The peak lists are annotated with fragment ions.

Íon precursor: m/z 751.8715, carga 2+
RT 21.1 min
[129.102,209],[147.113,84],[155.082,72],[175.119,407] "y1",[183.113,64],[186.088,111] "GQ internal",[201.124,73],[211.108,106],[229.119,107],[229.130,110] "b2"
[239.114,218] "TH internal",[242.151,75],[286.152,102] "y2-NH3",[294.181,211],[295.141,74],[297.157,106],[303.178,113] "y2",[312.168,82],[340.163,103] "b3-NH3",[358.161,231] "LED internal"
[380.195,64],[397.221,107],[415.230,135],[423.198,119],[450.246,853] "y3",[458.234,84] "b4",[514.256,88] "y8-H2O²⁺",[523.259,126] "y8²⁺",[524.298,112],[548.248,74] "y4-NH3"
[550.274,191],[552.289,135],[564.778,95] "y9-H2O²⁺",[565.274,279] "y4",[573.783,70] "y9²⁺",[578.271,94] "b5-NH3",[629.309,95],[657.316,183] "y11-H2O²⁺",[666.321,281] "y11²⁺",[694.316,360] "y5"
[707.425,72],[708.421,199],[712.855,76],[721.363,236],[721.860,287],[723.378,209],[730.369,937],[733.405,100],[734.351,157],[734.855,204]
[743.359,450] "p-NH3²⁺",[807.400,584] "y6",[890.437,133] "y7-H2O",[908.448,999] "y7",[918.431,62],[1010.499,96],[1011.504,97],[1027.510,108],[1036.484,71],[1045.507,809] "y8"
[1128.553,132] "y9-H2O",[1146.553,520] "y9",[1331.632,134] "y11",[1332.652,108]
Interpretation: [+43.0058]-KGQTHTLEDFQR
ID confidence: confident
Modified residues: carbamylation on the N-terminus; Molecular formula: C63H99N21O22; From protein: 3-hydroxyacyl-CoA dehydrogenase type-2 (HSD17B10, Q99714); Position in protein: 105-116; Taxon: Homo sapiens; Precursor neutral mass: 1501.728 Da; Order not fixed by the main ion series: none

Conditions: Origin (species): Homo sapiens. Sample details: clinical group: histologically normal; time: adult; material: monocytes; extract: basic reversed-phase peptide fractionation; method: basic reversed-phase fractionation, LTQ Orbitrap Elite; fraction: 24. Digestion enzyme: trypsin. Fragmented by HCD.